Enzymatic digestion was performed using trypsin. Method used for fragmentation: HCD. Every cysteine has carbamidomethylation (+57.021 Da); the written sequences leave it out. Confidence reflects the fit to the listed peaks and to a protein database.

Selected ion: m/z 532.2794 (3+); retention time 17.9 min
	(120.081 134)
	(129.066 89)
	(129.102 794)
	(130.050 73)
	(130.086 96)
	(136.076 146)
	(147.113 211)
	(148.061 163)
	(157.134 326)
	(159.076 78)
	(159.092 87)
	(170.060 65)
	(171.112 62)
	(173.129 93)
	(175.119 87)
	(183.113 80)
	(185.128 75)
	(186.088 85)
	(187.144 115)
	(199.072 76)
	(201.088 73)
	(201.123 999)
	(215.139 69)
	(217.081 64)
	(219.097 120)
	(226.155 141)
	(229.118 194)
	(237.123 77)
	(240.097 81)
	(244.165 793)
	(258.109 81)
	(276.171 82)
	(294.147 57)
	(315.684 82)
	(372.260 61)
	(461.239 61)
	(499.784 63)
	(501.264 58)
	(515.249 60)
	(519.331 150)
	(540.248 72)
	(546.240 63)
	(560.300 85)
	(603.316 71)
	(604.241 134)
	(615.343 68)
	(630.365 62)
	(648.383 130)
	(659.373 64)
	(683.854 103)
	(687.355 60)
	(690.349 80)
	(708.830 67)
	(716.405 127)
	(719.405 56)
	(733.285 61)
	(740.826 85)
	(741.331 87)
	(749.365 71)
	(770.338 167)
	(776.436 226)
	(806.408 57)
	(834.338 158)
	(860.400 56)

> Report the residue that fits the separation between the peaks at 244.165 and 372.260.
They sit 128.095 apart, and that matches lysine (K) (residue mass 128.095).

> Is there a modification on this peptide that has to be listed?
Yes, this peptide carries oxidation on M5.

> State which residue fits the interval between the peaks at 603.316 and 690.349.
The separation is 87.033, consistent with serine (S) at residue mass 87.032.

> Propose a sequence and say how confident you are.
DLKVM[Oxidation]SEGAEFKPK - 0.99

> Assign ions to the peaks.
{"a2": 201.123, "y1-H2O": 129.102, "y2": 244.165, "y7": 776.436, "y1": 147.113, "b2": 229.118, "y4": 519.331, "y2-H2O": 226.155, "F immonium": 120.081, "y12(2+)": 683.854, "y1-NH3": 130.086, "internal GA": 129.066, "internal FK": 276.171, "y5-H2O(2+)": 315.684, "internal EGA-H2O": 240.097, "internal EGA": 258.109, "b6": 690.349, "internal SE-H2O": 199.072, "internal AE": 201.088, "b5": 603.316, "internal SE": 217.081, "y5-H2O": 630.365, "y3": 372.260, "y6": 719.405}

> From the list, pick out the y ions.
y1, y2, y3, y4, y6, y7 and y12.

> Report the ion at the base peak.
It is a2 at m/z 201.123: the first 2 residues (DL), charge 1+, minus CO.

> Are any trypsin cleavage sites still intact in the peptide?
Yes: after K3 (1 in all).